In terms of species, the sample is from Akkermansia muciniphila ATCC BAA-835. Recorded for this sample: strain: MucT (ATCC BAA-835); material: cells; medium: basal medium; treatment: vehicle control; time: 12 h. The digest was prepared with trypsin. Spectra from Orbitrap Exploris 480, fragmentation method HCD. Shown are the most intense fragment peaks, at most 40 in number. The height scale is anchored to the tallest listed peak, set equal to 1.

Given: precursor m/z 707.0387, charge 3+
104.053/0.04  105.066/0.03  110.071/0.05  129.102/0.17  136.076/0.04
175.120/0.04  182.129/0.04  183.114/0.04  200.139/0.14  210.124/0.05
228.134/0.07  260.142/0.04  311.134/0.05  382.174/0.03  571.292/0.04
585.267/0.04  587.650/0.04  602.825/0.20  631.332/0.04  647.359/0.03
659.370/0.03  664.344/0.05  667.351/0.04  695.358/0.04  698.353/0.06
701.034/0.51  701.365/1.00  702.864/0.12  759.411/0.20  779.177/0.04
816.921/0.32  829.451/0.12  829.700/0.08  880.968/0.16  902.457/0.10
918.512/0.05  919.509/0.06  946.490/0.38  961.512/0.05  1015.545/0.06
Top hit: QVMKDLAESRPSLGYAPTR
Probability: 99%
Not ruled out: -
PTMs: none
Molecular formula: C91H151N27O29S
Theoretical neutral mass: 2118.0892 Da
Precursor mass error: +2.4 ppm
Species: Akkermansia muciniphila
Precursor neutral mass: 2118.094 Da
Ion assignments: 175.120 = y1 | 664.344 = y6 | 961.512 = y9 | 602.825 = y11++ | 667.351 = y12++ | 702.864 = y13++ | 759.411 = y14++ | 816.921 = y15++ | 880.968 = y16++ | 587.650 = y16+++ | 946.490 = y17++ | 631.332 = y17+++ | 228.134 = b2 | 210.124 = b2-H2O | 585.267 = b5-NH3 | 698.353 = b6-NH3 | 571.292 = b10-NH3++ | 200.139 = a2 | 701.034 = prec-H2O+++ | 701.365 = prec-NH3+++ | 260.142 = internal MK | 104.053 = imm M | 136.076 = imm Y